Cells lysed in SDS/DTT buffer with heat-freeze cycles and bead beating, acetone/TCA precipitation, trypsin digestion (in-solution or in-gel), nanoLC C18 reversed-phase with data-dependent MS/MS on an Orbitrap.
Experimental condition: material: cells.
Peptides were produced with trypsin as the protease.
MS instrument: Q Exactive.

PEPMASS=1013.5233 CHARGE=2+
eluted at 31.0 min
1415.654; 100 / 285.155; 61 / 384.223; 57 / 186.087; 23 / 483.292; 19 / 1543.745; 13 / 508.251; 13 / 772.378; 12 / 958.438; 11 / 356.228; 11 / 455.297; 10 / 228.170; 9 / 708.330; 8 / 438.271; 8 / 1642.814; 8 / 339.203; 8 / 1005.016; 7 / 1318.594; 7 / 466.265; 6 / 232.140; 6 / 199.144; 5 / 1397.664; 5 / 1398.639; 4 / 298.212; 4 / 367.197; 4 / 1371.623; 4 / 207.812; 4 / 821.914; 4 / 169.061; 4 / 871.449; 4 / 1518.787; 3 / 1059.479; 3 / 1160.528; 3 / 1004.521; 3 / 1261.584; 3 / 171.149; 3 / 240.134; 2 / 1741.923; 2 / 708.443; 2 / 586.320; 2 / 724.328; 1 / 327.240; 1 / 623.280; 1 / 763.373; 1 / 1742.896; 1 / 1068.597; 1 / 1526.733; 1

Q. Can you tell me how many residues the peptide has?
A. Residues: 19.

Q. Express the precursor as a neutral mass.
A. Using (m/z − 1.00728) × 2, the mass is 2025.032 Da.

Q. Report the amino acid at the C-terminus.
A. It is arginine (R).

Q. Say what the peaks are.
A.
- b2-NH3, 169.06
- internal VV-CO, 171.15
- b2, 186.09
- internal VV, 199.14
- internal VK, 228.17
- y2, 232.14
- b3, 285.16
- internal VVV, 298.21
- internal VVK, 327.24
- a4, 356.23
- b4-NH3, 367.20
- b4, 384.22
- a5, 455.30
- b5-NH3, 466.27
- b5, 483.29
- y4, 508.25
- y5, 623.28
- y13(2+), 708.33
- b7, 708.44
- y6, 724.33
- y14-H2O(2+), 763.37
- y14(2+), 772.38
- y15(2+), 821.91
- y16(2+), 871.45
- y8, 958.44
- precursor-H2O(2+), 1004.52
- precursor-NH3(2+), 1005.02
- y9, 1059.48
- b11, 1068.60
- y10, 1160.53
- y11, 1261.58
- y12, 1318.59
- y13-NH3, 1398.64
- y13, 1415.65
- b15, 1518.79
- y14-NH3, 1526.73
- y14, 1543.75
- y15, 1642.81

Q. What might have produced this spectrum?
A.
1) GQVVVKPGTTTPHTDFEGR	very strong, 99%